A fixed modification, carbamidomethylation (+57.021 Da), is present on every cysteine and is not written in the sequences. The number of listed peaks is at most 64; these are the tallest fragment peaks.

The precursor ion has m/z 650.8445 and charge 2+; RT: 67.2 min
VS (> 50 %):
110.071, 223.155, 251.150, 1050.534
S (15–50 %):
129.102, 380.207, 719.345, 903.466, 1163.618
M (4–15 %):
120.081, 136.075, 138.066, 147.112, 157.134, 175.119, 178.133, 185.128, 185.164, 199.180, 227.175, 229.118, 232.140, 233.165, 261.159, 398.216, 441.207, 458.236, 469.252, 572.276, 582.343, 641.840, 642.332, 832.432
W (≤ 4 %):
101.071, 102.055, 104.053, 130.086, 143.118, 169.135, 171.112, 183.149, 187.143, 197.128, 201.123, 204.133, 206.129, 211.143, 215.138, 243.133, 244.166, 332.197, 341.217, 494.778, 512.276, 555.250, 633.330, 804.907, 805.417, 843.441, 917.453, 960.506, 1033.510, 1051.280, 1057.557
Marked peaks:
102.055 imm. E
110.071 imm. H
120.081 imm. F
157.134 internal-AL-CO
175.119 y1
185.128 internal-AL
223.155 a2
232.140 y2
233.165 internal-LF-CO
251.150 b2
261.159 internal-LF
332.197 internal-LFA
380.207 b3-H2O
398.216 b3
441.207 y4-NH3
458.236 y4
469.252 b4
555.250 y5-NH3
572.276 y5
582.343 b5
641.840 precursor-H2O++
642.332 precursor-NH3++
719.345 y6
832.432 y7
843.441 b7
903.466 y8
1033.510 y9-NH3
1050.534 y9
1163.618 y10
Potential peptides:
1) HLFALFNPEGR, 99%
Chemical formula: C61H89N17O15
Monoisotopic mass: 1299.6724 Da
Intensity explained: 81%
Bond coverage: 9 of 10
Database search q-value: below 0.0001
Measured neutral mass: 1299.674 Da
Residues the ladder does not order: P8-E9

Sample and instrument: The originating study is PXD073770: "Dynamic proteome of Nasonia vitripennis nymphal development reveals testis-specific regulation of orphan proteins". organism=Nasonia vitripennis. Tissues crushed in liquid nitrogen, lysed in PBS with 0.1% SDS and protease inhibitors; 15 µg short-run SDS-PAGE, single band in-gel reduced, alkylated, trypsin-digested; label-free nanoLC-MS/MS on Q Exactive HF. Digestion: trypsin. Spectrometer: Q Exactive HF.